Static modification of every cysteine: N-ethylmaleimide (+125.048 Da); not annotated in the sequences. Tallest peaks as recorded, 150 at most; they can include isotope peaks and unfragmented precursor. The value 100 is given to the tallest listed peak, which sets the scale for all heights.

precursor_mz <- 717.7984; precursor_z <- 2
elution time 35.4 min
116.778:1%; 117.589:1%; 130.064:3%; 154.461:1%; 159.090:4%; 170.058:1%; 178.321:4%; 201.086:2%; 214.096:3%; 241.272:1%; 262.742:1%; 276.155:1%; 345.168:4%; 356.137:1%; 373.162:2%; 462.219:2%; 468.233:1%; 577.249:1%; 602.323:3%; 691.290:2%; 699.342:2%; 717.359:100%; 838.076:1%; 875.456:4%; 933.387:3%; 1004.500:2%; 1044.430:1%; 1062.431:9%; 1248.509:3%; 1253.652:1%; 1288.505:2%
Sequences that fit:
- WWENQNDGEEK (confidence 0.99)
Molecular formula: C62H83N17O23
Mass error: -1.8 ppm
Explained intensity: 19%
Bond coverage: 7 of 10
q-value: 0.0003
Observed mass: 1433.582 Da
Assignments: 159.090 (immonium W), 276.155 (y2), 345.168 (a2), 373.162 (b2), 462.219 (y4), 577.249 (y5), 691.290 (y6), 933.387 (y8), 1044.430 (y9-H2O), 1062.431 (y9), 1248.509 (y10)

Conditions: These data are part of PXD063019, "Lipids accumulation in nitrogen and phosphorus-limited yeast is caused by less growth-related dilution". Species in the dataset: Yarrowia lipolytica and Rhodotorula toruloides. Digestion: trypsin. Peptides were fragmented with HCD.